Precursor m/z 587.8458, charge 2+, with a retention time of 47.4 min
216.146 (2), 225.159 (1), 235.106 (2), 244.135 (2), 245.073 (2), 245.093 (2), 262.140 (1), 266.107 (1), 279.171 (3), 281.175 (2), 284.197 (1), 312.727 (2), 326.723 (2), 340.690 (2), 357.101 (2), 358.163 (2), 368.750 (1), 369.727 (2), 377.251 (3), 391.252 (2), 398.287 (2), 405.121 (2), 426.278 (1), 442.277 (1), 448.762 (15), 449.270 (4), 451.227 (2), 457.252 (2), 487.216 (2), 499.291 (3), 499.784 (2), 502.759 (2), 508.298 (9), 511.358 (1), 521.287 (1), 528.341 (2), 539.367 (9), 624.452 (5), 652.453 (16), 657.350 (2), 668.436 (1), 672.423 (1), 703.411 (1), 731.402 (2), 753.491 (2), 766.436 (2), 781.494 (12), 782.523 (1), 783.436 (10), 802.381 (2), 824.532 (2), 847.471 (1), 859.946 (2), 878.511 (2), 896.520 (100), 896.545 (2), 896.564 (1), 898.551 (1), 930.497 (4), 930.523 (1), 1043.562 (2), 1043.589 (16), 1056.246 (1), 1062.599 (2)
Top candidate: IGVRLIEDFL
Conf.: almost certain
Could also be: none
Modifications: none; Chemical formula: C55H91N13O15; Theoretical neutral mass: 1173.6758 Da; Matched intensity: 64%; Bond coverage: 6 of 9; Neutral mass: 1173.677 Da
Identified fragments: 279.171 = y2, 358.163 = internal-IED, 391.252 = b7^2+, 398.287 = a4, 426.278 = b4, 448.762 = b8^2+, 539.367 = b5, 624.452 = a6, 652.453 = b6, 731.402 = y6-H2O, 781.494 = b7, 878.511 = b8-H2O, 896.520 = b8, 1043.589 = b9

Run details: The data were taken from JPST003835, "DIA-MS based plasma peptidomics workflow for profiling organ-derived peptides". The sample material stems from Mus musculus. Conditions of this sample: material: plasma; extract: endogenous peptide extract. The samples were not digested with a protease. Acquisition instrument: timsTOF HT.